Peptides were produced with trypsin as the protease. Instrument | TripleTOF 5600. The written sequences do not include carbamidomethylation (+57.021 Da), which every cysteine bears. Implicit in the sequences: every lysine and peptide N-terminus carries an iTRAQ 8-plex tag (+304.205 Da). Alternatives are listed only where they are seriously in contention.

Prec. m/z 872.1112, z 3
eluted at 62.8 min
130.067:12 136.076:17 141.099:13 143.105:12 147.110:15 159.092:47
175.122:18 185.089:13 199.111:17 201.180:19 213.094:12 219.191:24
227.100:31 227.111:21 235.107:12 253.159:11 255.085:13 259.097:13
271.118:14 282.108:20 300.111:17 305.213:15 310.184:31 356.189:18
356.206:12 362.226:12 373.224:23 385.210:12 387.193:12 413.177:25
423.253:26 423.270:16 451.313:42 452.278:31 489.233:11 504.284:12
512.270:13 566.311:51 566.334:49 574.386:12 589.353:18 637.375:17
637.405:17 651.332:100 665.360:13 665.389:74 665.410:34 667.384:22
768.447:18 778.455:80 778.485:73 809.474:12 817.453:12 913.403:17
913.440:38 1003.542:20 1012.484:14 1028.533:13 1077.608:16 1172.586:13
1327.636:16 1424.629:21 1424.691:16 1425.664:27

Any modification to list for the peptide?
No modifications to list.

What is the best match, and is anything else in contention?
FNVIPDSIPEWVFDFMPTR [99%]

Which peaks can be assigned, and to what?
y5 at 651.33, b3 at 665.39, b4 at 778.49, b2 at 566.33, immonium W at 159.09, y7 at 913.44, b1 at 452.28, y3 at 373.22, y3-NH3 at 356.19, y1 at 175.12, a3 at 637.41, y10 at 1327.64, b7 at 1077.61, y11 at 1424.69, y8 at 1012.48